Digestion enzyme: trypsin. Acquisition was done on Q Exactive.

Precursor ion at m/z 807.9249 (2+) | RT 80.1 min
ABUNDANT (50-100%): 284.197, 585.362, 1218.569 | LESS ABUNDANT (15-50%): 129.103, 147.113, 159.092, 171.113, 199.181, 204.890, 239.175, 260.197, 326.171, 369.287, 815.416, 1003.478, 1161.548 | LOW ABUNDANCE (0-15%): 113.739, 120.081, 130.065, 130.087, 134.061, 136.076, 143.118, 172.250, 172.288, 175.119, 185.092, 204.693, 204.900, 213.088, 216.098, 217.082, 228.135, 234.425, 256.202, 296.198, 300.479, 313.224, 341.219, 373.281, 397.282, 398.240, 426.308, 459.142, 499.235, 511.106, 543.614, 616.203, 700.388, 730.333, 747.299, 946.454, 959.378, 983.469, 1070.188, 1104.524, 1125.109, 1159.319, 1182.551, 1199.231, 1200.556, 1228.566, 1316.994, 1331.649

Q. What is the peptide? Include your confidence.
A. IGIIGGTGMDDPDILK - 99%

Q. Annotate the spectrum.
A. 585.362 -> y5; 284.197 -> b3; 1218.569 -> y12; 171.113 -> b2; 1161.548 -> y11; 147.113 -> y1; 260.197 -> y2; 129.103 -> y1-H2O; 1003.478 -> y9; 326.171 -> internal PDI; 369.287 -> a4; 815.416 -> y7; 700.388 -> y6; 143.118 -> a2; 1331.649 -> y13; 341.219 -> internal GIIG; 228.135 -> internal IGG; 1104.524 -> y10; 130.087 -> y1-NH3; 256.202 -> a3; 213.088 -> internal DP; 1200.556 -> y12-H2O; 373.281 -> y3; 397.282 -> b4; 946.454 -> y8; 216.098 -> internal GGT; 185.092 -> internal DP-CO

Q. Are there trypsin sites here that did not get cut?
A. Missed cleavages: none.